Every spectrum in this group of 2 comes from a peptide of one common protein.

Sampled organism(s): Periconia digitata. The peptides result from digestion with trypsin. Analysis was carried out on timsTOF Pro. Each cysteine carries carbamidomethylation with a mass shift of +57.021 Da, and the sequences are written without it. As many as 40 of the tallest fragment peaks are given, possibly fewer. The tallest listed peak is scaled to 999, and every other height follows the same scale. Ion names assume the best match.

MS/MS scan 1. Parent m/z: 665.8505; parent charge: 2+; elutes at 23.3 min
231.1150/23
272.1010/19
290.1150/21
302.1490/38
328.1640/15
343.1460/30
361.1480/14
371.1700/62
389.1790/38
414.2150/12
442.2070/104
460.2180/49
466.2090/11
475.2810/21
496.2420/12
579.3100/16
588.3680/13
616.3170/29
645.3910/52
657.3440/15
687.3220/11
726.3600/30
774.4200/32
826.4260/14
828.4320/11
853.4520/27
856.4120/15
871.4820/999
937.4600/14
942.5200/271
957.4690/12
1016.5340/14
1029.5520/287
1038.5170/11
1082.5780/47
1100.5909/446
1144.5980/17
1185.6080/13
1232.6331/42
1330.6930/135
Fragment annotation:
y4	475.2810
y5	588.3680
y6	645.3910
y7	774.4200
y8	871.4820
y9	942.5200
y10	1029.5520
y11	1100.5909
y12(2+)	616.3170
b2	231.1150
b3	302.1490
b4	389.1790
b5	460.2180
b9	856.4120
y11-18	1082.5780
b4-18	371.1700
b5-18	442.2070
b11-18	1038.5170
parent-17(2+)	657.3440
parent	1330.6930
int. MAS	290.1150
Call: VMASAPEGLSLQK (confident, 99%)

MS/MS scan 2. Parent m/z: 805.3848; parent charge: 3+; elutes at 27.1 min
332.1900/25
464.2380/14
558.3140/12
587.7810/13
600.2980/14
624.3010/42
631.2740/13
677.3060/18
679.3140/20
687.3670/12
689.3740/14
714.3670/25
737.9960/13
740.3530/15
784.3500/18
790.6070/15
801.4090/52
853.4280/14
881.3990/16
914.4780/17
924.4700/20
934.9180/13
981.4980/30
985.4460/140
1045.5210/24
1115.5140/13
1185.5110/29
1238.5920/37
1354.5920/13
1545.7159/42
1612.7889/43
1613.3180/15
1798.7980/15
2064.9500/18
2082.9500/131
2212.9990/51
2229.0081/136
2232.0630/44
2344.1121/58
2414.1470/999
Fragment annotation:
y5	558.3140
y6	687.3670
y7	801.4090
y8	914.4780
y9	1045.5210
y10(2+)	587.7810
y14	1545.7159
y17(2+)	934.9180
y18(2+)	985.4460
y19	2082.9500
y20(2+)	1115.5140
b3	332.1900
y12-17(2+)	679.3140
y19-18	2064.9500
y20-17	2212.9990
b7-18	714.3670
parent	2414.1470
Call: ALFITADHGNAEEMLNEEGKPK (confident, 99%)

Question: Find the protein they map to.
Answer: 2,3-bisphosphoglycerate-independent phosphoglycerate mutase (PDIGIT_LOCUS12049, A0A9W4XPI4).

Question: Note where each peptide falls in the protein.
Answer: ALFITADHGNAEEMLNEEGKPK (505-526), VMASAPEGLSLQK (537-549).

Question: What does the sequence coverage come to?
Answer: Of the 582 residues in the protein, the peptides cover 35, or 6%.